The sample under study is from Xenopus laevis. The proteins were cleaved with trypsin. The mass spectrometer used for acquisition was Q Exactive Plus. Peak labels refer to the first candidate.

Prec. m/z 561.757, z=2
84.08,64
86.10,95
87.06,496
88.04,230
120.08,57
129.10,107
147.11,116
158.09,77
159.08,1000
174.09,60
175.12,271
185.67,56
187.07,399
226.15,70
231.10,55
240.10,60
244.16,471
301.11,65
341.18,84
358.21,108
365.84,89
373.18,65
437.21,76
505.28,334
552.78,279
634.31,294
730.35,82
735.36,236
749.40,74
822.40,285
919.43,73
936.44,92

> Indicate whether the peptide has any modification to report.
Negative.

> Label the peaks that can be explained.
159.08 -> a2, 87.06 -> immonium N, 244.16 -> y2, 187.07 -> b2, 505.28 -> y4, 634.31 -> y5, 822.40 -> y7, 735.36 -> y6, 88.04 -> a1, 147.11 -> y1, 358.21 -> y3, 129.10 -> y1-H2O, 936.44 -> y8, 341.18 -> y3-NH3, 226.15 -> y2-H2O, 301.11 -> b3, 84.08 -> immonium K-NH3, 120.08 -> immonium F

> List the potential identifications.
DANSTEFNPK 99%